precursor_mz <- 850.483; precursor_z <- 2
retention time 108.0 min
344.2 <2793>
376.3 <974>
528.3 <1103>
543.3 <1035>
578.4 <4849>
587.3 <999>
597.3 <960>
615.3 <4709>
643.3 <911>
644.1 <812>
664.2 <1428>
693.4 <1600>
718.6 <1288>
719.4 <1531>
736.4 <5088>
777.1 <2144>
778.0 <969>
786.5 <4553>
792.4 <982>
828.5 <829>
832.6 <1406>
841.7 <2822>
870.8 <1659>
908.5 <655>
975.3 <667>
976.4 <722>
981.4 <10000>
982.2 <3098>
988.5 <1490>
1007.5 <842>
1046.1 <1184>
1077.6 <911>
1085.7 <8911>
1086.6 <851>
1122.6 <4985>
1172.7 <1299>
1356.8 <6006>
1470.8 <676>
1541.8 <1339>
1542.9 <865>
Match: [TMT6plex]-NPSSPPVVDTTK[TMT6plex]
Confidence in the match: 0.99
Elemental formula: C69[13C]8H128N16[15N]2O24
Monoisotopic mass: 1698.9558 Da
Share of listed intensity explained: 53%
Bond coverage: 8 of 11
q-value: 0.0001
Protein: Liver carboxylesterase 1F (Ces1f, Q64573)
Species: Rattus norvegicus
Cleavage: one end was not made by the enzyme
Matched peaks:
344.2 <2793> [b1]
376.3 <974> [y1]
528.3 <1103> [b3]
543.3 <1035> [y8++]
578.4 <4849> [y3]
587.3 <999> [a4]
597.3 <960> [b4-H2O]
615.3 <4709> [b4]
643.3 <911> [unknown]
644.1 <812> [unknown]
664.2 <1428> [unknown]
693.4 <1600> [y4]
718.6 <1288> [unknown]
719.4 <1531> [unknown]
736.4 <5088> [unknown]
777.1 <2144> [unknown]
778.0 <969> [unknown]
786.5 <4553> [unknown]
792.4 <982> [y5 or b6-NH3]
828.5 <829> [unknown]
832.6 <1406> [unknown]
841.7 <2822> [parent-H2O++]
870.8 <1659> [unknown]
908.5 <655> [b7]
975.3 <667> [unknown]
976.4 <722> [unknown]
981.4 <10000> [unknown]
982.2 <3098> [unknown]
988.5 <1490> [y7]
1007.5 <842> [b8]
1046.1 <1184> [unknown]
1077.6 <911> [unknown]
1085.7 <8911> [y8]
1086.6 <851> [y8 iso1]
1122.6 <4985> [b9]
1172.7 <1299> [y9]
1356.8 <6006> [y11]
1470.8 <676> [unknown]
1541.8 <1339> [unknown]
1542.9 <865> [unknown]

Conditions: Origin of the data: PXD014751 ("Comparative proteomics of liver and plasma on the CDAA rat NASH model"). The origin of the sample is Rattus norvegicus. Sample conditions: strain: Han Wistar (RjHan:WI); time: 12 weeks on diet; diet: CDAA and CSAA animals mixed in one TMT plex. The peptides result from digestion with trypsin. Measured on Orbitrap Fusion Lumos (CID). Fragments were measured at unit resolution, so match them within 0.5 m/z.